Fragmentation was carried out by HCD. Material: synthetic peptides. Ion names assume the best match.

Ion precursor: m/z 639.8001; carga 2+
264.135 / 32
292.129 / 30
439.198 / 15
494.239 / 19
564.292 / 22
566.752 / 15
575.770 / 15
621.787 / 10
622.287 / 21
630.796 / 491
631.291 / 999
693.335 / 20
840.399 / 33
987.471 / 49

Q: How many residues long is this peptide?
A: 9 residues in total.

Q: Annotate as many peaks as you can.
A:
  264.135 a2
  292.129 b2
  439.198 b3
  494.239 y7++
  564.292 y4
  566.752 b8++
  575.770 y8++
  630.796 prec-H2O++
  631.291 prec-NH3++
  693.335 y5
  840.399 y6
  987.471 y7

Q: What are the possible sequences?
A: QYFFETRC(cam)K [99%]

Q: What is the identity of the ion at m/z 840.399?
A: The signal at m/z 840.399 is annotated y6: the last 6 residues (FETRCK), charge 1+.

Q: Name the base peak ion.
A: At m/z 631.291: prec-NH3++, corresponding to the whole peptide after loss of ammonia.